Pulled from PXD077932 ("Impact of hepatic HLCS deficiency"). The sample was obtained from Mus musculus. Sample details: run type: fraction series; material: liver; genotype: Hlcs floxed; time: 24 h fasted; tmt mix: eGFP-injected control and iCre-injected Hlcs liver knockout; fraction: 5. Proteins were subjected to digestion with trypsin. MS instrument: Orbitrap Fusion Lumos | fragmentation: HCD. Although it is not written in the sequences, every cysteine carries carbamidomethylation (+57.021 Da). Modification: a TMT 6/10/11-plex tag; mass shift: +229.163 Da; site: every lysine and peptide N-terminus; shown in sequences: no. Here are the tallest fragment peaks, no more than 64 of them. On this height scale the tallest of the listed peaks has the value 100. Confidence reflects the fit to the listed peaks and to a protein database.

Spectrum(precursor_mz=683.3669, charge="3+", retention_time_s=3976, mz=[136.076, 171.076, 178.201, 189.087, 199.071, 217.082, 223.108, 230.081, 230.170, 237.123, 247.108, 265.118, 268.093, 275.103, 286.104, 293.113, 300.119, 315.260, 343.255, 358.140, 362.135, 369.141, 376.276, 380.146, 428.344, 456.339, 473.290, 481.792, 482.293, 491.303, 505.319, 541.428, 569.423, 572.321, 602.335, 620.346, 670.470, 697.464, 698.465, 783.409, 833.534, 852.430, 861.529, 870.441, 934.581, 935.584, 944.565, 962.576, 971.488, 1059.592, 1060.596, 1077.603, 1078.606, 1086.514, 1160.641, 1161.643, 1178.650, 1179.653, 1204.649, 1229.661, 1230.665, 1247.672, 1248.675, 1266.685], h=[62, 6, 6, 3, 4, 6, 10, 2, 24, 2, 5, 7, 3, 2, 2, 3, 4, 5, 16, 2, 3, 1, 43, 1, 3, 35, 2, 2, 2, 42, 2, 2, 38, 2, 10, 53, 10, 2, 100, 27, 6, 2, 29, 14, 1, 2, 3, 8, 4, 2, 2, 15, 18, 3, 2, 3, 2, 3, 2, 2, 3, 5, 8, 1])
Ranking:
1. LLLEYTDTSYEDK: confident
Formula: C87[13C]8H148N16[15N]2O31; Calculated mass: 2047.0767 Da; Precursor error: +1.1 ppm; Share of listed intensity explained: 92%; Cleavages seen: 12 of 12; Neutral mass: 2047.079 Da; Stretches of unproven order: none
Fragment annotation:
376.28 y1
491.30 y2
620.35 y3
783.41 y4
870.44 y5
971.49 y6
1086.51 y7
343.26 b1
456.34 b2
569.42 b3
698.47 b4
861.53 b5
962.58 b6
1077.60 b7
1178.65 b8
473.29 y2-18
602.34 y3-18
852.43 y5-18
944.57 b6-18
1059.59 b7-18
1160.64 b8-18
1247.67 b9-18
315.26 a1
428.34 a2
541.43 a3
670.47 a4
833.53 a5
934.58 a6
171.08 int. TS-18
189.09 int. TS
199.07 int. TD-18
217.08 int. TD
237.12 int. YT-28
247.11 int. YT-18
265.12 int. YT
275.10 int. EY-18
293.11 int. EY
362.14 int. YTD-18
380.15 int. YTD
136.08 imm(Y)
230.17 tag ion
935.58 a6 M+1
1060.60 b7-18 M+1
1078.61 b7 M+1
1161.64 b8-18 M+1